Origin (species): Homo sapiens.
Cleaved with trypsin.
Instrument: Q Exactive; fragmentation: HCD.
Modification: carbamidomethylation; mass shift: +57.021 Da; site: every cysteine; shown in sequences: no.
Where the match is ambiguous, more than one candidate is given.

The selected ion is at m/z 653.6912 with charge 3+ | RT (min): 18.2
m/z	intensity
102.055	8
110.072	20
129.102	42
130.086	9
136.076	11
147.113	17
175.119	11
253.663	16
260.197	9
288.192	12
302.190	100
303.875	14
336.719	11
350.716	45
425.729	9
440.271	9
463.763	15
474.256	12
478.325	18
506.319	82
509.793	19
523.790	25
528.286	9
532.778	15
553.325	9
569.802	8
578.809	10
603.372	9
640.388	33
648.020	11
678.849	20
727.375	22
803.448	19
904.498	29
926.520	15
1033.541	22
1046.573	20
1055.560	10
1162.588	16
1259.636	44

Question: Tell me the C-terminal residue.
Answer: K, that is, lysine.

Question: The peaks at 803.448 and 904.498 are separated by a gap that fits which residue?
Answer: Gap: 101.050 | Match: threonine (T) | Residue mass: 101.048

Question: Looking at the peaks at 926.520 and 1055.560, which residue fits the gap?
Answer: Here the gap is 129.040, a match for glutamate (E) with its residue mass of 129.043.

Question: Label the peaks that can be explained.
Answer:
* 147.11 = y1 +K
* 440.27 = y3 +HR
* 640.39 = y5 +SL
* 803.45 = y6 +Y
* 904.50 = y7 +T
* 1033.54 = y8 +E
* 1162.59 = y9 +E
* 1259.64 = y10 +P
* 678.85 = y11++ +P
* 727.38 = y12++ +P
* 506.32 = b4
* 253.66 = b4++
* 603.37 = b5 +P
* 302.19 = b5++
* 350.72 = b6++ +P
* 926.52 = b8 +PE
* 463.76 = b8++
* 1055.56 = b9 +E
* 528.29 = b9++
* 578.81 = b10++ +T
* 129.10 = y1-H2O
* 130.09 = y1-NH3
* 569.80 = b10-H2O++
* 478.33 = a4
* 648.02 = precursor-NH3+++
* 102.06 = immonium E
* 110.07 = immonium H
* 136.08 = immonium Y

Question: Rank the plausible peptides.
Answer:
- HRLVPPPEETYSLHRK (confidence 0.99)